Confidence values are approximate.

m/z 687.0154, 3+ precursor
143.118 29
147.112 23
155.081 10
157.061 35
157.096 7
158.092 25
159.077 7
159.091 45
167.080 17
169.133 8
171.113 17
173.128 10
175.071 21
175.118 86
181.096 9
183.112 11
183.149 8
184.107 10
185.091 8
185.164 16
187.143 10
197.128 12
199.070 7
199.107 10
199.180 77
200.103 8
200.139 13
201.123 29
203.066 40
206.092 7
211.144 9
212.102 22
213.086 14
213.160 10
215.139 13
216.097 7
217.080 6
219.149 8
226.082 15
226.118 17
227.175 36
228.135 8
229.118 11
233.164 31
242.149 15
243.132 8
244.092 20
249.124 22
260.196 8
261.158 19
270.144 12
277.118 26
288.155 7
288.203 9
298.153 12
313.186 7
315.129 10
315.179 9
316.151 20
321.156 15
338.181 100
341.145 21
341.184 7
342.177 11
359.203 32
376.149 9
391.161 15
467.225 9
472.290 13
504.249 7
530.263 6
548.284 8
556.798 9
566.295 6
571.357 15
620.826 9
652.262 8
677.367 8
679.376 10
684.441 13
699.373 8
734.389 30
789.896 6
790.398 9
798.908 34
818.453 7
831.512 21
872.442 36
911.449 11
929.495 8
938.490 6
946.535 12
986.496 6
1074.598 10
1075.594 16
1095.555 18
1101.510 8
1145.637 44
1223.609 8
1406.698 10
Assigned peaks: 175.118: y1 | 338.181: y2 | 467.225: y3 | 566.295: y4 | 679.376: y5 | 556.798: y8++ | 620.826: y9++ | 677.367: y10++ | 734.389: y11++ | 798.908: y12++ | 872.442: y13++ | 986.496: y15++ | 203.066: b2 | 316.151: b3 | 158.092: y1-NH3 | 321.156: y2-NH3 | 548.284: y4-H2O | 818.453: y6-NH3 | 1095.555: y8-NH3 | 1223.609: y9-NH3 | 789.896: y12-H2O++ | 790.398: y12-NH3++ | 175.071: a2 | 288.155: a3 | 391.161: internal FEN
Call: SDLFENLQNYRLVEYR
P(correct): 0.99
Theoretical neutral mass: 2058.0171 Da
Intensity explained: 33%
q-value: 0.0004
Order taken from the database: N9-R11

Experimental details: The protease used was trypsin. The fragments were produced by HCD.